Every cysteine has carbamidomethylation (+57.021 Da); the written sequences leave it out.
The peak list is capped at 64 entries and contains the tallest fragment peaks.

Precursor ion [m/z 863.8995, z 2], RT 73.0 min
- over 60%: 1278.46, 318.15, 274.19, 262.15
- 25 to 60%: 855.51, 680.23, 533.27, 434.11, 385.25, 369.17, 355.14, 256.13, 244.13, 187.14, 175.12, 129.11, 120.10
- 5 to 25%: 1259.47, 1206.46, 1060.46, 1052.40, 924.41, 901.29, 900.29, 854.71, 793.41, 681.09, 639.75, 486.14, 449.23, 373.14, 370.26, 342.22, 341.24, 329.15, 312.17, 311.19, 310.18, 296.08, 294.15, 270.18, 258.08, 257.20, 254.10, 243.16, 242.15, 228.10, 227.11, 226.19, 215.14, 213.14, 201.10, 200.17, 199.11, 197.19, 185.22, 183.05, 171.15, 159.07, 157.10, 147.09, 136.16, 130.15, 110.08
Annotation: Imm-F = 120.10 | y1-H2O = 157.10 | b2 = 171.15 | y1 = 175.12 | y2-H2O = 244.13 | y2 = 262.15 | b3 = 318.15 | y4 = 434.11 | b4 = 449.23 | y5 = 533.27 | y11^2+ = 639.75 | y6 = 680.23 | y6 iso1 = 681.09 | y7 = 793.41 | y8 = 924.41 | y9 = 1052.40 | y11 = 1278.46
Assignment: LGM(ox)MPEQMLFVGDSR [probable]; or LGMM(ox)PEQMLFVGDSR [outside chance]
Localization is not certain.
Theoretical neutral mass: 1725.7888 Da
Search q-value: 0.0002
Precursor neutral mass: 1725.784 Da
Residues the ladder does not order: L1-G2, P5-E6, G12-D13

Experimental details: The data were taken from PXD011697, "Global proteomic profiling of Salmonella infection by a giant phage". The biological source of the sample is Salmonella phage SPN3US. Recorded for this sample: material: cells; medium: M9CA medium with glucose. Protein digestion was performed with trypsin. Instrument of acquisition: Orbitrap Fusion Lumos. Fragment m/z values are accurate only to about 0.5.